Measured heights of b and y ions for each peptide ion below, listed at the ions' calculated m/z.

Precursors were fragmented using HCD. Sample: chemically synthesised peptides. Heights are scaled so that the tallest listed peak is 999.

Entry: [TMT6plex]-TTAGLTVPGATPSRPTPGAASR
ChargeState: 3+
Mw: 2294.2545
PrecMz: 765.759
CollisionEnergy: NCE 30
Ion m/z      I            ion
175.119      500          y1
331.218      500          b1
503.303      250          b3
673.408      250          b5
711.876      749          y15++
756.400      749          y8
761.410      250          y16++
770.438      500          b14++
774.456      500          b6
811.934      250          y17++
873.524      749          b7
896.987      749          y19++
932.505      500          y20++
983.029      999          y21++
1061.079     500          b21++
END

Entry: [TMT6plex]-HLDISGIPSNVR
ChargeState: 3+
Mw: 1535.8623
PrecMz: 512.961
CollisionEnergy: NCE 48
Ion m/z      I            ion
175.119      310          y1
184.118      90           b1++
240.660      30           b2++
274.187      70           y2
286.661      50           y5++
298.174      579          b3++
354.716      10           b4++
367.229      999          b1
388.230      70           y3
415.230      20           y8++
475.262      350          y4
480.313      200          b2
572.315      669          y5
595.340      939          b3
685.399      10           y6
708.424      70           b4
742.421      60           y7
795.456      70           b5
829.453      50           y8
852.478      50           b6
END

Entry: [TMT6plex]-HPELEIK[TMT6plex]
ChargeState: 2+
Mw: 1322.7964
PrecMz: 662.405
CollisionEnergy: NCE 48
Ion m/z      I            ion
367.229      999          b1
376.276      899          y1
464.282      30           b2
489.360      509          y2
593.324      140          b3
618.402      230          y3
706.409      50           b4
731.486      200          y4
835.451      80           b5
860.529      80           y5
948.535      10           b6
957.582      320          y6
END

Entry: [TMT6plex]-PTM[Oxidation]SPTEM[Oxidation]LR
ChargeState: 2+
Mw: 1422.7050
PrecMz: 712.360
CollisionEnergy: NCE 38
Ion m/z      I            ion
175.119      999          y1
288.203      214          y2
428.271      285          b2
435.238      143          y3
575.306      143          b3
662.338      214          b4
762.381      143          y6
989.481      143          b7
END

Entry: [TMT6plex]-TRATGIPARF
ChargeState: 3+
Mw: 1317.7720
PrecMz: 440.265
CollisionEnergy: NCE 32
Ion m/z      I            ion
166.086      230          y1
244.163      170          b2++
245.642      170          y4++
279.682      40           b3++
322.187      50           y2
331.218      40           b1
358.716      100          b5++
393.224      70           y3
415.258      619          b6++
463.785      210          b7++
490.277      999          y4
499.303      500          b8++
603.361      80           y5
660.383      190          y6
716.425      50           b5
761.430      80           y7
829.509      110          b6
832.468      110          y8
END

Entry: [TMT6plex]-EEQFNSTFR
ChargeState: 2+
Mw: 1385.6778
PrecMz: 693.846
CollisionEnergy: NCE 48
Ion m/z      I            ion
175.119      799          y1
322.187      190          y2
359.213      579          b1
423.235      90           y3
488.255      909          b2
510.267      90           y4
616.314      999          b3
624.310      70           y5
763.382      260          b4
771.378      40           y6
877.425      170          b5
899.437      70           y7
964.457      30           b6
1028.480     40           y8
END

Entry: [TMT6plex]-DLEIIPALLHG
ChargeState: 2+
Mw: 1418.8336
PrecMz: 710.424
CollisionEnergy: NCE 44
Ion m/z      I            ion
213.098      659          y2
326.182      50           y3
345.197      180          b1
458.281      120          b2
587.324      999          b3
607.356      10           y6
700.408      809          b4
813.492      470          b5
910.545      30           b6
981.582      100          b7
END

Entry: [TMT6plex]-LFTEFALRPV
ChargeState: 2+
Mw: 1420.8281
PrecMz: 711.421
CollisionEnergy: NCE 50
Ion m/z      I            ion
215.139      889          y2
343.254      899          b1
371.240      90           y3
484.324      60           y4
490.323      470          b2
555.361      50           y5
591.370      360          b3
604.355      30           b8++
720.413      999          b4
831.472      30           y7
867.481      300          b5
932.520      30           y8
938.518      90           b6
1079.588     40           y9
END

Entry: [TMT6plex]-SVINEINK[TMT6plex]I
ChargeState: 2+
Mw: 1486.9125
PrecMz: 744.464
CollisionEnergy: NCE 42
Ion m/z      I            ion
317.202      999          b1
416.271      889          b2
489.360      250          y2
529.355      400          b3
586.366      50           y8++
603.403      430          y3
643.398      330          b4
678.916      70           b8++
716.487      180          y4
772.440      549          b5
845.529      90           y5
885.524      150          b6
959.572      180          y6
999.567      100          b7
1072.656     100          y7
1171.725     50           y8
END

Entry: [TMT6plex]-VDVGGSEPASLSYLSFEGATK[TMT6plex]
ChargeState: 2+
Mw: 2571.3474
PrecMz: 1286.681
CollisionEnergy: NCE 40
Ion m/z      I            ion
329.239      260          b1
376.276      320          y1
444.266      999          b2
477.323      250          y2
543.334      350          b3
548.361      110          y3
600.355      150          b4
605.382      370          y4
657.377      190          b5
734.425      160          y5
744.409      250          b6
873.452      529          b7
881.493      130          y6
968.525      260          y7
970.504      70           b8
1041.541     100          b9
1081.609     120          y8
1128.573     140          b10
1241.657     70           b11
1244.672     80           y9
1328.690     90           b12
1331.704     130          y10
1444.788     30           y11
1491.753     40           b13
1531.821     40           y12
1604.837     30           b14
1699.910     80           y14
END

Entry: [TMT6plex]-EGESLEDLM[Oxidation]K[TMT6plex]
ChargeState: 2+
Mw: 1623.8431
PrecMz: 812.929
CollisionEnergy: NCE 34
Ion m/z      I            ion
359.213      300          b1
376.276      350          y1
416.234      120          b2
523.311      20           y2
545.277      370          b3
605.315      20           y8++
632.309      350          b4
636.395      40           y3
745.393      210          b5
751.422      10           y4
874.436      250          b6
989.462      999          b7
1102.547     180          b8
1249.582     10           b9
END

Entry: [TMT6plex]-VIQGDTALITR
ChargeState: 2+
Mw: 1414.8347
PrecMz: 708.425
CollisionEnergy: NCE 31
Ion m/z      I            ion
175.119      330          y1
276.167      60           y2
329.239      639          b1
389.251      60           y3
442.323      350          b2
502.335      30           y4
570.381      230          b3
573.372      40           y5
627.403      50           b4
674.420      999          y6
742.430      759          b5
789.446      40           y7
843.477      140          b6
846.468      350          y8
914.514      480          b7
974.527      500          y9
1027.599     480          b8
1087.611     999          y10
1140.683     180          b9
1241.730     150          b10
END

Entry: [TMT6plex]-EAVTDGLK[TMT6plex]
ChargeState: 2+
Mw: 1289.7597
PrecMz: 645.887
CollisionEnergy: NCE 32
Ion m/z      I            ion
359.213      350          b1
376.276      280          y1
430.250      330          b2
489.360      50           y2
529.318      330          b3
546.381      999          y3
630.366      110          b4
661.408      150          y4
745.393      869          b5
762.456      340          y5
802.414      110          b6
861.524      180          y6
915.498      150          b7
932.561      320          y7
END

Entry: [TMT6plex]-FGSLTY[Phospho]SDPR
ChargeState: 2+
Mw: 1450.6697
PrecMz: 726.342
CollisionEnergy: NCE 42
Ion m/z      I            ion
175.119      350          y1
272.172      999          y2
377.239      60           b1
434.260      40           b2
521.292      90           b3
634.376      40           b4
735.424      30           b5
1180.512     30           b8
END